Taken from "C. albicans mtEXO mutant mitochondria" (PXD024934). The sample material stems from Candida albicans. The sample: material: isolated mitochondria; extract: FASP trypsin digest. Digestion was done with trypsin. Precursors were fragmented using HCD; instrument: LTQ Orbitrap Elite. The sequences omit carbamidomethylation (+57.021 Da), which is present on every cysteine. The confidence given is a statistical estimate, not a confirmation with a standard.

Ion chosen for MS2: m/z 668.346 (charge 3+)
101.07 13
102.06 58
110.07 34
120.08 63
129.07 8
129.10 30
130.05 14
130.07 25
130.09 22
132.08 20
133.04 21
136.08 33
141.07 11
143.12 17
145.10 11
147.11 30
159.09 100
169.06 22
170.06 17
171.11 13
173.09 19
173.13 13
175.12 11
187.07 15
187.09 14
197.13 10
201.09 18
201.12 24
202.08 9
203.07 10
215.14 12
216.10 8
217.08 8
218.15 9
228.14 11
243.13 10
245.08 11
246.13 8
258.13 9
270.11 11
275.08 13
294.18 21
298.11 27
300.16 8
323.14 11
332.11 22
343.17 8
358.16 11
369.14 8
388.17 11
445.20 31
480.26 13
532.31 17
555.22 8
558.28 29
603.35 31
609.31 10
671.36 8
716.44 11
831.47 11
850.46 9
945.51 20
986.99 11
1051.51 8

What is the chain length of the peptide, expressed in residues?
Its length is 18 residues.

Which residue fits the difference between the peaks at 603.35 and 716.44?
Between the peaks lies a gap of 113.09, matching leucine or isoleucine (L/I), for which the residue mass is 113.08.

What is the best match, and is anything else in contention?
ISDELINCLNDLASNLAK
Certainty: confident, 99%

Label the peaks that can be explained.
y1 147.11
y2 218.15
y5 532.31
y6 603.35
y7 716.44
y8 831.47
y9 945.51
b2 201.12
b4 445.20
b5 558.28
b6 671.36
y1-H2O 129.10
y1-NH3 130.09
a2 173.13
internal DLA 300.16
internal SDE 332.11
internal DEL 358.16
internal INC 388.17
E immonium 102.06
C(cam) immonium 133.04

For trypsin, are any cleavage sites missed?
No, none.

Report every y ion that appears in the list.
y1, y2, y5, y6, y7, y8 and y9.

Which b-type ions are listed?
b2, b4, b5 and b6.